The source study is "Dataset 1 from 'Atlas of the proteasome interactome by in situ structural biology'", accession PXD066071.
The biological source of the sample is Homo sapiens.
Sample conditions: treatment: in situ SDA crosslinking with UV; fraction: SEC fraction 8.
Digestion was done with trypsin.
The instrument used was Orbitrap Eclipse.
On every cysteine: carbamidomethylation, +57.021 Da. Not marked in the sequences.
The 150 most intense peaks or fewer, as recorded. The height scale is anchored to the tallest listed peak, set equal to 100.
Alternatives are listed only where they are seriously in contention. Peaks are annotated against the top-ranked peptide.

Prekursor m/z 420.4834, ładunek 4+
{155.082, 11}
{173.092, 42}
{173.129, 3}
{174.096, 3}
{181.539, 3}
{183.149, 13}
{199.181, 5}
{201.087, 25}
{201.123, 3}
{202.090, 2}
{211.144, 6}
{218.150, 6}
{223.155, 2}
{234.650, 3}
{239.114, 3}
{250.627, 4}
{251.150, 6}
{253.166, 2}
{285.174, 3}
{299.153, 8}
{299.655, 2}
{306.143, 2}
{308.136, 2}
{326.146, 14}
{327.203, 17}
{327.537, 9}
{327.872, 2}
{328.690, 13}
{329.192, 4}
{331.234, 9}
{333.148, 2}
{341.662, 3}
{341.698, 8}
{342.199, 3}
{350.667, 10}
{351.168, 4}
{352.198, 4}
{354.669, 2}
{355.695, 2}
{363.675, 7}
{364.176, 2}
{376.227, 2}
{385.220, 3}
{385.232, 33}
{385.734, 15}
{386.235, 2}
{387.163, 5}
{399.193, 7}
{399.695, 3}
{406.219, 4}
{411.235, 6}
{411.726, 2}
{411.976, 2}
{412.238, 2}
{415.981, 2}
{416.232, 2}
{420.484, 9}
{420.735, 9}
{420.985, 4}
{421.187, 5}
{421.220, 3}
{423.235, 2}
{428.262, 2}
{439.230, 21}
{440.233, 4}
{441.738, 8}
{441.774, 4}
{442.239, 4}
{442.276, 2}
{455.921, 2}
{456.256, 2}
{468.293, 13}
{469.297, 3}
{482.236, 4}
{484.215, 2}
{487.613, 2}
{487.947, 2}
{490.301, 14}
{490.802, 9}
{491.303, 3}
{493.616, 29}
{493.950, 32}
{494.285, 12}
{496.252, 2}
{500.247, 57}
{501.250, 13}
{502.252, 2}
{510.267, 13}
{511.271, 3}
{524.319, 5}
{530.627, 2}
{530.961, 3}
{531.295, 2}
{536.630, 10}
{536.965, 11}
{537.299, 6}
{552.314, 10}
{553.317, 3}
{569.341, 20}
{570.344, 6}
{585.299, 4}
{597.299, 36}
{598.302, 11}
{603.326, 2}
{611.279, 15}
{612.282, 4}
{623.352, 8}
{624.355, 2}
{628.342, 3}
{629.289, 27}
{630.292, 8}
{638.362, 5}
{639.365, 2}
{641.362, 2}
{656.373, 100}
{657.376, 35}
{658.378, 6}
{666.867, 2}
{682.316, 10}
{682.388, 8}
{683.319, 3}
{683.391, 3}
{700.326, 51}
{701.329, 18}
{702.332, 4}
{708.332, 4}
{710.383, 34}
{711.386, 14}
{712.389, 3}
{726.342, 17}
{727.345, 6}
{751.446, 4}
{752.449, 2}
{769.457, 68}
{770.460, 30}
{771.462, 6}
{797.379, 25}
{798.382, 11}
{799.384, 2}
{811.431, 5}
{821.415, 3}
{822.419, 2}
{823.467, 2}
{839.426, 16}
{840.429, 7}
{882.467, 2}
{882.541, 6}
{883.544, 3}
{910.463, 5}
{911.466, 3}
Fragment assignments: 218.15 [y2 +AK], 331.23 [y3 +L], 468.29 [y4 +H], 234.65 [y4^2+], 569.34 [y5 +T], 285.17 [y5^2+], 656.37 [y6 +S], 328.69 [y6^2+], 769.46 [y7 +I], 385.23 [y7^2+], 882.54 [y8 +I], 441.77 [y8^2+], 490.30 [y9^2+ +P], 327.20 [y9^3+], 455.92 [y12^3+ +RDD], 493.62 [y13^3+ +L], 536.63 [y14^3+ +E], 201.09 [b2 +AE], 585.30 [b5 +LRD], 700.33 [b6 +D], 350.67 [b6^2+], 797.38 [b7 +P], 399.19 [b7^2+], 910.46 [b8 +I], 201.12 [y2-NH3], 552.31 [y5-NH3], 638.36 [y6-H2O], 751.45 [y7-H2O], 376.23 [y7-H2O^2+], 682.32 [b6-H2O], 341.66 [b6-H2O^2+], 173.09 [a2], 882.47 [a8], 415.98 [precursor-H2O^4+], 420.48 [precursor^4+], 183.15 [internal PI-CO], 211.14 [internal PI], 223.16 [internal HL-CO], 239.11 [internal TH], 251.15 [internal HL], 308.14 [internal STH-H2O], 326.15 [internal STH], 352.20 [internal THL], 385.22 [internal LRD], 387.16 [internal RDD], 423.24 [internal THLA], 439.23 [internal ISTH], 484.22 [internal RDDP], 500.25 [internal LRDD], 174.10 [a2 M+1], 202.09 [b2 M+1], 327.54 [y9^3+ M+1], 327.87 [y9^3+ M+2], 329.19 [y6^2+ M+1], 351.17 [b6^2+ M+1], 385.73 [y7^2+ M+1], 386.24 [y7^2+ M+2], 399.70 [b7^2+ M+1], 416.23 [precursor-H2O^4+ M+1], 420.74 [precursor^4+ M+1], 420.99 [precursor^4+ M+2], 440.23 [internal ISTH M+1], 442.28 [y8^2+ M+1], 456.26 [y12^3+ M+1], 469.30 [y4 M+1], 490.80 [y9^2+ M+1], 491.30 [y9^2+ M+2], 493.95 [y13^3+ M+1], 494.29 [y13^3+ M+2], 501.25 [internal LRDD M+1], 502.25 [internal LRDD M+2], 536.97 [y14^3+ M+1], 537.30 [y14^3+ M+2], 553.32 [y5-NH3 M+1], 570.34 [y5 M+1], 639.37 [y6-H2O M+1], 657.38 [y6 M+1], 658.38 [y6 M+2], 683.32 [b6-H2O M+1], 701.33 [b6 M+1], 702.33 [b6 M+2], 752.45 [y7-H2O M+1], 770.46 [y7 M+1], 771.46 [y7 M+2], 798.38 [b7 M+1], 799.38 [b7 M+2], 883.54 [y8 M+1], 911.47 [b8 M+1]
Ranking: {"AELRDDPIISTHLAK": "99%"}
PTMs: none | Theoretical neutral mass: 1677.9050 Da | Precursor error: -0.3 ppm | Matched intensity: 72% | Bond coverage: 12 of 14 | Protein: 26S proteasome non-ATPase regulatory subunit 11 (PSMD11, O00231) | Taxon: Homo sapiens | Neutral mass: 1677.904 Da